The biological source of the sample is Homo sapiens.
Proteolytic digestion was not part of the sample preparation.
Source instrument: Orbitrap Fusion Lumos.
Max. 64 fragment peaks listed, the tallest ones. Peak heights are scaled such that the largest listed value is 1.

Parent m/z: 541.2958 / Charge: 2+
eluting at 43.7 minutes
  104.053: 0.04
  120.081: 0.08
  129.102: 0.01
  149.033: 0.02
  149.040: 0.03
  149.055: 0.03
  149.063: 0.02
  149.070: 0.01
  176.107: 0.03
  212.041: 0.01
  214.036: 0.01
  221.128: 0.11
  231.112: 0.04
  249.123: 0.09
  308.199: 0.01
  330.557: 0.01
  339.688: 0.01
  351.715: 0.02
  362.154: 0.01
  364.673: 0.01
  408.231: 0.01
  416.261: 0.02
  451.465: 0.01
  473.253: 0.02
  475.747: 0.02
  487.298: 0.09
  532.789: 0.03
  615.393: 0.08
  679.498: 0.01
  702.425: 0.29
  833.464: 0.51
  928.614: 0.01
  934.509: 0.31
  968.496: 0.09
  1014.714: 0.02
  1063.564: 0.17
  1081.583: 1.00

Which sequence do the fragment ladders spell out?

The neutral mass is 1080.577 Da for the 2+ precursor at m/z 541.2958.

Start at 19.018 (water plus a proton) and follow the y series from the C-terminus:
y? 416.261: +397.243 = an open gap
y? 487.298: +71.037 = A
y? 615.393: +128.095 = K
y? 702.425: +87.032 = S
y? 833.464: +131.039 = M
y? 934.509: +101.045 = T
Last y ion to whole peptide (MH+): 147.08 = F

Partial sequence: FTMSKA[gap 397.243].

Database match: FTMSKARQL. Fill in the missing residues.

397.243: RQL, 397.244 by calculation
Peptide mass: 1080.575 Da (calculated).

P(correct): 0.99
Explained peaks: imm(M) (104.05); imm(F) (120.08); a2 (221.13); b2-H2O (231.11); b2 (249.12); y5(2+) (308.20); y6(2+) (351.72); b3-H2O (362.15); y7-H2O(2+) (408.23); y3 (416.26); b8(2+) (475.75); y4 (487.30); y5 (615.39); y6 (702.43); y7 (833.46); y8 (934.51); precursor (1081.58)